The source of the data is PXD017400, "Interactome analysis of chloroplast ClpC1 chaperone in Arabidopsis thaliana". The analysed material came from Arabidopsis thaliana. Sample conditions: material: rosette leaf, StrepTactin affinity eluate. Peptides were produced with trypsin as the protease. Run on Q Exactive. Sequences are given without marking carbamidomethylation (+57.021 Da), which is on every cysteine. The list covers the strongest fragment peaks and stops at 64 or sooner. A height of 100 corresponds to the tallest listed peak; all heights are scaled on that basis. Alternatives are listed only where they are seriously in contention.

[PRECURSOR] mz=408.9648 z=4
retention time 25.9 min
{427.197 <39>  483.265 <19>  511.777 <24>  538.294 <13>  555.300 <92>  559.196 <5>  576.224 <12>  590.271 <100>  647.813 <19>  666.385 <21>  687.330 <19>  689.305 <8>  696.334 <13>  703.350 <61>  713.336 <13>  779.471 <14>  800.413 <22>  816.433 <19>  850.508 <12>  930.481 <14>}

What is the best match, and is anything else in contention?
LKPFGCNLLYHDR (confident)

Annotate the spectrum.
y3	427.197
int(PFGCN)	576.224
y4	590.271
y10^2	647.813
y11-18^2	687.330
int(PFGCNL)	689.305
y11^2	696.334
b6	703.350
y6	816.433
b8	930.481

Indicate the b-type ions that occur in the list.
b6 and b8.

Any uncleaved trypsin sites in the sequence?
No.

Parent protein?
Formate dehydrogenase, chloroplastic/mitochondrial (FDH1, Q9S7E4), residues 216 to 228 (not unique: other genes encoding it, 2).

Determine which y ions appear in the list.
y3, y4, y6, y10 and y11.